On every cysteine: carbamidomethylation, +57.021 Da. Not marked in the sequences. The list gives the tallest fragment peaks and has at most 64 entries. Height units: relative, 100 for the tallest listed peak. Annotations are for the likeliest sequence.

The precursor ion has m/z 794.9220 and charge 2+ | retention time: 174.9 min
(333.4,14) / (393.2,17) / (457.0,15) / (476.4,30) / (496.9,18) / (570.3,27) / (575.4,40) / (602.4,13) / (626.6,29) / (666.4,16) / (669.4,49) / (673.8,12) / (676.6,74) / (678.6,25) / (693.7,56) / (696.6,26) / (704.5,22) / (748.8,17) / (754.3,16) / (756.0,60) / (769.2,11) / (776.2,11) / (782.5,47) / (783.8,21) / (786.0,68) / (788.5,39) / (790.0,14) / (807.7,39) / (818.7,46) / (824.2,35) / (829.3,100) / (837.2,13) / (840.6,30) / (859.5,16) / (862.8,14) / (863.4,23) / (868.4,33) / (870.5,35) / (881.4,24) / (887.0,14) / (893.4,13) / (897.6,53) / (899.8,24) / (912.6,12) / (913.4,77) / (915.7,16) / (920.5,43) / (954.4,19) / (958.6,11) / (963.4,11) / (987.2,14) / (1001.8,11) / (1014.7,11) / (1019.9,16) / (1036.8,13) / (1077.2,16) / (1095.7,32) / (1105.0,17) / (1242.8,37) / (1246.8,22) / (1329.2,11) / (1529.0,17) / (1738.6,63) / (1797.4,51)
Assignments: 476.4 is y4+; 570.3 is b5+; 575.4 is y5+; 669.4 is b6+; 676.6 is y6+; 782.5 is b7+; 786.0 is prec-H2O++; 807.7 is y7+; 913.4 is b8+; 920.5 is y8+; 1014.7 is b9+; 1019.9 is y9+; 1095.7 is b10-H2O+; 1242.8 is b11+
Leading candidate: DPEEVVLMTVESIK
Confidence: 99%
Elemental formula: C69H117N15O25S
Monoisotopic mass: 1587.8066 Da
Precursor mass error: +14.4 ppm
Matched intensity: 32%
Backbone bonds with an ion: 7 of 13
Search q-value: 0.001
From protein: GAF sensor domain-containing protein (dnl_27440, A0A975B7S1)
Species: Desulfonema limicola
Measured neutral mass: 1587.829 Da

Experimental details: The sample derives from Desulfonema limicola str. Jadebusen. Peptides were generated by digestion with trypsin. The peptides were measured on Bruker Daltonics amaZon series. Expect fragment mass errors of up to 0.5 m/z.